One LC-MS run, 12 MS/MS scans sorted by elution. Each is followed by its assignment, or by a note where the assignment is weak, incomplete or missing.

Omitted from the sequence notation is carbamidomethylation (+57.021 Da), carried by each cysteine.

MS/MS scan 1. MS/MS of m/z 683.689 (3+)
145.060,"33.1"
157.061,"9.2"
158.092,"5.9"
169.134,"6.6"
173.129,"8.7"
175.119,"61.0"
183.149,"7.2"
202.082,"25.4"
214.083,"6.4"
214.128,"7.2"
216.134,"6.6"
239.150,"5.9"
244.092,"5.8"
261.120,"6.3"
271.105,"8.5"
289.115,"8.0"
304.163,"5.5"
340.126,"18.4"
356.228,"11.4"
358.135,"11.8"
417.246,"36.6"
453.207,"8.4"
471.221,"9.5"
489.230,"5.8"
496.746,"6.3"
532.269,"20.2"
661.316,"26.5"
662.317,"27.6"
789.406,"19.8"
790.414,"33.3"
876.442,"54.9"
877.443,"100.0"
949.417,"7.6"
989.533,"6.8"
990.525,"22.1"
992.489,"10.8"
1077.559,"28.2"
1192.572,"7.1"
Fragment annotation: -
Best match: no peptide assigned

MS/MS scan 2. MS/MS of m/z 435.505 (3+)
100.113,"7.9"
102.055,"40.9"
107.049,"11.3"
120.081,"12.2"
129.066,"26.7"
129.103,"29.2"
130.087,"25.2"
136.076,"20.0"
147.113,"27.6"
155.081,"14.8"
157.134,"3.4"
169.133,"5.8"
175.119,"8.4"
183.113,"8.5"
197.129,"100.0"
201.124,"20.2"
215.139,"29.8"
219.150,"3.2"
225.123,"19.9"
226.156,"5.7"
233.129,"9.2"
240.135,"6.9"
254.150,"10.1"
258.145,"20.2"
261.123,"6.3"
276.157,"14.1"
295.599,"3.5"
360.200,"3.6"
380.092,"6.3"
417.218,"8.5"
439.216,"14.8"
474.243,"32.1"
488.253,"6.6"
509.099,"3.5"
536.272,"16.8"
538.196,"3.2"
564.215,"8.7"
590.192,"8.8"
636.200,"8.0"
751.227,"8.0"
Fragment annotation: -
Best match: unknown

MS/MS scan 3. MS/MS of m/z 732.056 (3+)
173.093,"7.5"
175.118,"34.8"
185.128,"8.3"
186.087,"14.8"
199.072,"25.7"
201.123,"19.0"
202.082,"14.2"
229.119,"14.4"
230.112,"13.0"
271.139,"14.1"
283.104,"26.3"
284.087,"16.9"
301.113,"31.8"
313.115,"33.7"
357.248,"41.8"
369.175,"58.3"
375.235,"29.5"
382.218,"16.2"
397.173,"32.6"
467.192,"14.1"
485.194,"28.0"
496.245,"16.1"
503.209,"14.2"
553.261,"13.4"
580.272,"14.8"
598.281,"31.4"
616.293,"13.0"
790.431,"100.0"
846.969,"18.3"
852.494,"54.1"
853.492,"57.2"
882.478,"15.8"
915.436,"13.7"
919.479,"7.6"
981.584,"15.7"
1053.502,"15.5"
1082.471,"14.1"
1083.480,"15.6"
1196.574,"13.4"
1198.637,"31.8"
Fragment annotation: -
Best match: no confident match

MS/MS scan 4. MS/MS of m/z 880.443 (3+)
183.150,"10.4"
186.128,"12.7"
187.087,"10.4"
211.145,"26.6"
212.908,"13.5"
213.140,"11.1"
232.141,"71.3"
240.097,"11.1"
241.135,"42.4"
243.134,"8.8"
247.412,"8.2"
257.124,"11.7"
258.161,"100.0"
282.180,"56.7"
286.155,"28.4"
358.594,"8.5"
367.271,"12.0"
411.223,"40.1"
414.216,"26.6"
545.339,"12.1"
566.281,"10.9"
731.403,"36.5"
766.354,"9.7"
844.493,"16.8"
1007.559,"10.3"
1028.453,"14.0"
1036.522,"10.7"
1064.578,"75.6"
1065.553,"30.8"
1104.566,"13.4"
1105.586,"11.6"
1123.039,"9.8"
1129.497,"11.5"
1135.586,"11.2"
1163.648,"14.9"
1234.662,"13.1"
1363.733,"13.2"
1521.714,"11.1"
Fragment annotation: -
Best match: not identified
Part of the spectrum fits: WVQQTDFQNEEAVGYLADRLEK (3+), giving 286.16 [b2] | 414.22 [b3] | 545.34 [y4] | 731.40 [y6] | 844.49 [y7] | 1007.56 [y8] | 1064.58 [y9] | 1163.65 [y10]

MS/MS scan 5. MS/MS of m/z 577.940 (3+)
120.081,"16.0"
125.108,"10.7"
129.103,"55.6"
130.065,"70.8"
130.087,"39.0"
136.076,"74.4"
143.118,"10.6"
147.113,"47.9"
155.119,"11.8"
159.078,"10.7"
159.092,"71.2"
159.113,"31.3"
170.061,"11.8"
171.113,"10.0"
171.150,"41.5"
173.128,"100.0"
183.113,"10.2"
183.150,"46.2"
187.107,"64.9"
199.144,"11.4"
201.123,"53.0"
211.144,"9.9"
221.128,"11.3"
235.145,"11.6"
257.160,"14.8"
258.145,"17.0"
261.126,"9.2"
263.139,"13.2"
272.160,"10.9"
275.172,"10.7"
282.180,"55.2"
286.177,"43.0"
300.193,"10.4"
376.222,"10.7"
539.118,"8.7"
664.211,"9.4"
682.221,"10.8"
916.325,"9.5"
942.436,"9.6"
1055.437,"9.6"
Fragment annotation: -
Best match: no confident match

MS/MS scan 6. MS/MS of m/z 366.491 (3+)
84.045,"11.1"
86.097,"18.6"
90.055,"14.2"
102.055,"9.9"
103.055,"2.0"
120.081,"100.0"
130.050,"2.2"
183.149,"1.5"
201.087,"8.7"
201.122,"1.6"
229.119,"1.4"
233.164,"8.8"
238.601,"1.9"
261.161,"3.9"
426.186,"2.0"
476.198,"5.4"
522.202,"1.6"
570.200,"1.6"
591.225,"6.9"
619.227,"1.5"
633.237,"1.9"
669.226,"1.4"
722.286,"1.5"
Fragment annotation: -
Best match: no confident match

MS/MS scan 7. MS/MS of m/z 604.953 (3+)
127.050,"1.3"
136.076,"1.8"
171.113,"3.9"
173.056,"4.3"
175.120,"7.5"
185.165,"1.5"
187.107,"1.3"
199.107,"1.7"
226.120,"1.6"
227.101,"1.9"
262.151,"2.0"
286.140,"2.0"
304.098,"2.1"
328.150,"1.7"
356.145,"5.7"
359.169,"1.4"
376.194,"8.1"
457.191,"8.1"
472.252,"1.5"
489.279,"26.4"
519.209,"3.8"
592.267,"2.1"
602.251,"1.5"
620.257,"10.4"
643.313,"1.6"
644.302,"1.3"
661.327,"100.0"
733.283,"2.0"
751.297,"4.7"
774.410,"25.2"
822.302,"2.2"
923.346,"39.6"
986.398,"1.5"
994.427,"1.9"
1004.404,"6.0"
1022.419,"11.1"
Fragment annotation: -
Best match: unidentified

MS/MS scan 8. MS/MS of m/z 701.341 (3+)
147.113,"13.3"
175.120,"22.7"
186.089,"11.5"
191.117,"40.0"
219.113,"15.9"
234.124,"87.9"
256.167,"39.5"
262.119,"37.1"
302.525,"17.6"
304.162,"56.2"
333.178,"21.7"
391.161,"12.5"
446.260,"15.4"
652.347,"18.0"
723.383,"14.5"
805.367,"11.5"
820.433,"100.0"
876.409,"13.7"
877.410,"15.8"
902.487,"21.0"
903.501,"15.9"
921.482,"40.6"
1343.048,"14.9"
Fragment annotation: -
Best match: unidentified

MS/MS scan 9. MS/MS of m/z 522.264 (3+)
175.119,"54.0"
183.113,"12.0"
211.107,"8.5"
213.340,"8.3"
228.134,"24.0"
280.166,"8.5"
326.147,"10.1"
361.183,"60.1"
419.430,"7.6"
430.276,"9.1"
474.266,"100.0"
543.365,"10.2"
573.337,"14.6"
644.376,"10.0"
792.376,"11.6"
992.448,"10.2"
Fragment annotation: -
Best match: no reliable match

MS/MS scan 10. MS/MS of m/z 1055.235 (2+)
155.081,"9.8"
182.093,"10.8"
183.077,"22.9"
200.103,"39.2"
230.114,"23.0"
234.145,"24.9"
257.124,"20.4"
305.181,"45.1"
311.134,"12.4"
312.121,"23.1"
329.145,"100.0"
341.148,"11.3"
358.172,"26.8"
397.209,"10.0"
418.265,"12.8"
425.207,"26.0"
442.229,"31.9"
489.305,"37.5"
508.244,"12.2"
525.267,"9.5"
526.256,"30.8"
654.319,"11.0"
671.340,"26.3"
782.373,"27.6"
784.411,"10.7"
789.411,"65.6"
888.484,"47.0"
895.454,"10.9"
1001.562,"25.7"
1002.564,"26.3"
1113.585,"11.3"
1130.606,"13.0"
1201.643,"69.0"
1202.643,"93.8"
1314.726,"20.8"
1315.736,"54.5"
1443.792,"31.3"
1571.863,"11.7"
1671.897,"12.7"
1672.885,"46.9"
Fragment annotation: -
Best match: unassigned

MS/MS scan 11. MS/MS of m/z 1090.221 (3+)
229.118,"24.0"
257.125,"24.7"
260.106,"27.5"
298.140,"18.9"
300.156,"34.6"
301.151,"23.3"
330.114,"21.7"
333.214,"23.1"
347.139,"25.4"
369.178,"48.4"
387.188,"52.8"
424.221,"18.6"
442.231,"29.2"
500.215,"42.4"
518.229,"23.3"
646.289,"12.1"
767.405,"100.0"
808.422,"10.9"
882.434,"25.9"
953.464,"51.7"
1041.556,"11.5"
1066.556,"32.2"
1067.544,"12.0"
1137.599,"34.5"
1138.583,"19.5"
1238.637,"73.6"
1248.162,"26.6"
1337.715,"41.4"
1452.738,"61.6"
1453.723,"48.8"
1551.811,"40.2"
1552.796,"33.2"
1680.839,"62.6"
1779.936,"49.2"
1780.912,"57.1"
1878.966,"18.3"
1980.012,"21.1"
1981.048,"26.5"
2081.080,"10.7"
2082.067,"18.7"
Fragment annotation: -
Best match: no reliable match
Part of the spectrum fits: AVESMQQTAQLTTVVEVDVTALADYRDSVK (3+), giving 300.16 [b3] | 333.21 [y3] | 387.19 [b4] | 518.23 [b5] | 646.29 [b6] | 767.41 [y6] | 882.43 [y7] | 953.46 [y8] | 1066.56 [y9] | 1238.64 [y11] | 1452.74 [y13] | 1551.81 [y14] | 1680.84 [y15] | 2081.08 [y19]

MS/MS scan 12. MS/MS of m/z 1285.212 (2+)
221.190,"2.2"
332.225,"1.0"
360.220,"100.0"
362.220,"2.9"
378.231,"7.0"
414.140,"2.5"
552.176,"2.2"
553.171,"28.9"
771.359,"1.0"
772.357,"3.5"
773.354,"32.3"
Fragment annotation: -
Best match: no confident match

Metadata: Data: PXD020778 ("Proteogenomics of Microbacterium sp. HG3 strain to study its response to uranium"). The sample comes from Microbacterium sp. Recorded for this sample: strain: HG3. The sample was digested using trypsin. MS instrument: Q Exactive HF.